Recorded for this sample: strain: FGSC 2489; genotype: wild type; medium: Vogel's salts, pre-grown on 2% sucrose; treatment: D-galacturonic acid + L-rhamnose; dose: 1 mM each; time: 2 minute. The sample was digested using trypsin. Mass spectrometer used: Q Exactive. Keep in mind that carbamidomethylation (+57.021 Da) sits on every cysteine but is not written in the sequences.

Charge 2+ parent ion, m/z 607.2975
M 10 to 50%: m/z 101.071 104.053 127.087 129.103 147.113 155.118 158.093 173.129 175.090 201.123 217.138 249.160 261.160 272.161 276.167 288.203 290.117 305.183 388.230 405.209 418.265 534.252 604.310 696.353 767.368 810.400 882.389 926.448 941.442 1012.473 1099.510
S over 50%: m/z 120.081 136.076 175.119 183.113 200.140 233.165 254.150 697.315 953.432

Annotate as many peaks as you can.
  175.119 y1
  388.230 y4
  604.310 y6
  767.368 y7
  882.389 y8
  953.432 y9
  261.160 b2
  158.093 y1-NH3
  233.165 a2
  120.081 immonium F
  136.076 immonium Y

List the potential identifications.
LFADYTDAAAR (very high)
Likely interfering peptide: ISAMIYEETR (2+, m/z 606.80): b2 201.123, b3 272.161, y2 276.167, y3 405.209, y4 534.252, y5 697.315, y6 810.400, y7 941.442, y8 1012.473, y9 1099.510